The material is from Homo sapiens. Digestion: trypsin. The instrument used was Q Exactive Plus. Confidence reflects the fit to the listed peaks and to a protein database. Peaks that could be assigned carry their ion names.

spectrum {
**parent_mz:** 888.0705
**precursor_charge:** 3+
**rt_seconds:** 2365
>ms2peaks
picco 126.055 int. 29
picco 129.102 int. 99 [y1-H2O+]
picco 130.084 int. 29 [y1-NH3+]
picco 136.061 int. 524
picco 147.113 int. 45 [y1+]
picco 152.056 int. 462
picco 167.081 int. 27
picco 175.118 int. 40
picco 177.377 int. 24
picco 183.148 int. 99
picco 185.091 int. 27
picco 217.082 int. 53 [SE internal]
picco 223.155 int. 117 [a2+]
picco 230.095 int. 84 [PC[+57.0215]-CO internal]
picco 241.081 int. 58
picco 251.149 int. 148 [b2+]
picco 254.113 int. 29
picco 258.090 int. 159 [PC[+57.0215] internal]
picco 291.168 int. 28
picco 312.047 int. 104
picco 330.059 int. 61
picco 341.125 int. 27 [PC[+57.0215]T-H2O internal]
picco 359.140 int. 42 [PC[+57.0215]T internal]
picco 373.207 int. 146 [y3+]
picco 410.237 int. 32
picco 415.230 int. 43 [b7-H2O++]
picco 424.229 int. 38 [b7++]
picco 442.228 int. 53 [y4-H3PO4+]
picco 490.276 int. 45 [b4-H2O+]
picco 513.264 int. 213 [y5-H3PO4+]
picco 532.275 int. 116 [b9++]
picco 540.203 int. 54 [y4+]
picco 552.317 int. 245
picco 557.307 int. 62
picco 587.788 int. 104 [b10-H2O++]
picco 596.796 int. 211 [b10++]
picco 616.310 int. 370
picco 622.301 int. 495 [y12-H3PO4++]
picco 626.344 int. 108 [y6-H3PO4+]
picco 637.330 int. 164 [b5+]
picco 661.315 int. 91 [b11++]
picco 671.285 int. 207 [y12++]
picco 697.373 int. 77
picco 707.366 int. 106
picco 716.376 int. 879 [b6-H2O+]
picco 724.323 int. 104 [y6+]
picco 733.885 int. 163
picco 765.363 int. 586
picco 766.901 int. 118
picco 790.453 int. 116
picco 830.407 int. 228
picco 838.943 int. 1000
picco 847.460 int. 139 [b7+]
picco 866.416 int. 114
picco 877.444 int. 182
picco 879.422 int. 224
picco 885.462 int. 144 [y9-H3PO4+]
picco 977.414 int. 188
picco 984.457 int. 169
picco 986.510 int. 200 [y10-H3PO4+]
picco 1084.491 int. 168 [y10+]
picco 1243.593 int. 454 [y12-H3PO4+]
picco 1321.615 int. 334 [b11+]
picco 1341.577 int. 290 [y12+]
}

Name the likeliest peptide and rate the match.
HIKEEPLSEEEPC[+57.0215]TSTAIAS[+79.9663]PEK - 99%

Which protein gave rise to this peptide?
Nucleolar protein 58 (NOP58, Q9Y2X3), residues 495 to 517.